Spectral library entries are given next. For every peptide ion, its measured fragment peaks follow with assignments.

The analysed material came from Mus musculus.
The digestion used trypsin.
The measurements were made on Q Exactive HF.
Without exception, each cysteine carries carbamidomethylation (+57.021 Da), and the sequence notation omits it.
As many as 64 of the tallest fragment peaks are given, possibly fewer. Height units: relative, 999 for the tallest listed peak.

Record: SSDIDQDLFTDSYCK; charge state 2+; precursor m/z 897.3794
102.055 45, 110.071 53,
129.066 40, 129.102 89 y1-H2O,
130.086 45 y1-NH3, 136.075 33 immonium Y,
143.118 122, 147.076 112 a2,
147.113 181 y1, 157.060 89 b2-H2O,
171.112 51, 175.071 84 b2,
175.119 29, 201.123 274 int. DI-CO,
205.064 31, 210.025 44,
212.020 30, 229.118 109 int. DI,
244.092 114 int. DQ, 244.165 102,
272.087 501 b3-H2O, 279.134 218,
290.098 999 b3, 290.116 42 y2-NH3,
307.143 309 y2, 331.168 39,
344.145 116 int. DID, 356.145 30,
357.176 52 int. IDQ, 359.118 107 int. DQD,
375.187 235 a4, 402.709 38,
403.181 117 b4, 470.206 119 y3,
472.202 125 int. DIDQ, 482.188 31,
493.200 41, 500.197 40 b5-H2O,
518.210 159 b5, 557.237 335 y4,
568.344 104, 619.268 32,
629.776 31 y10-H2O 2+, 672.263 249 y5,
744.351 39, 761.291 89 b7,
773.313 444 y6, 803.788 37,
803.872 46, 892.477 33,
893.481 37, 894.483 45,
920.381 538 y7, 978.031 33,
979.038 45, 1033.469 303 y8,
1034.459 37, 1148.491 464 y9,
1259.519 134 y10-NH3, 1276.549 199 y10,
1291.759 33, 1391.576 634 y11,
1487.698 35, 1504.653 90 y12
Match probability: 99%